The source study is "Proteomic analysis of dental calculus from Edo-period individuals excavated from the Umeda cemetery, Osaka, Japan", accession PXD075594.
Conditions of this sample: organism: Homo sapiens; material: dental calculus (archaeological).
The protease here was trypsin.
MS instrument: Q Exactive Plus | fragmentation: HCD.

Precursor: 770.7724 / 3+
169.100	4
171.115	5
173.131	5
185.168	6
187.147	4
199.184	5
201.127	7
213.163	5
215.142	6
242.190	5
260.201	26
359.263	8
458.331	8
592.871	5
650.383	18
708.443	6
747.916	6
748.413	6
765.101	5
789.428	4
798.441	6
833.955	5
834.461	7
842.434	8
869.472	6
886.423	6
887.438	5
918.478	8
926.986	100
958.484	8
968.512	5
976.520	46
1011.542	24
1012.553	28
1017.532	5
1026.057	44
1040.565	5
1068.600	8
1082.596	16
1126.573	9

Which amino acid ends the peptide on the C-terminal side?
K (lysine).

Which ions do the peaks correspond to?
y2	260.201
y3	359.263
y4	458.331
y11^2+	592.871
y12^2+	650.383
b6	708.443
b13^2+	747.916
b13^2+ M+1	748.413
precursor-17^3+	765.101
b14-18^2+	789.428
b14^2+	798.441
b15^2+	833.955
b15^2+ M+1	834.461
b16^2+	869.472
b17-17^2+	918.478
b17^2+	926.986
b18^2+	976.520
b9	1011.542
y19-17^2+	1012.553
b19-17^2+	1017.532
b19^2+	1026.057
y20-18^2+	1068.600
b20^2+	1082.596
b10	1126.573

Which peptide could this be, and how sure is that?
1) RIVLPESTDDRVLTAADVVLK [0.99]

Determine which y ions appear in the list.
y2, y3, y4, y11 and y12.

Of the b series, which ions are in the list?
b6, b9, b10, b13, b14, b15, b16, b17, b18, b19 and b20.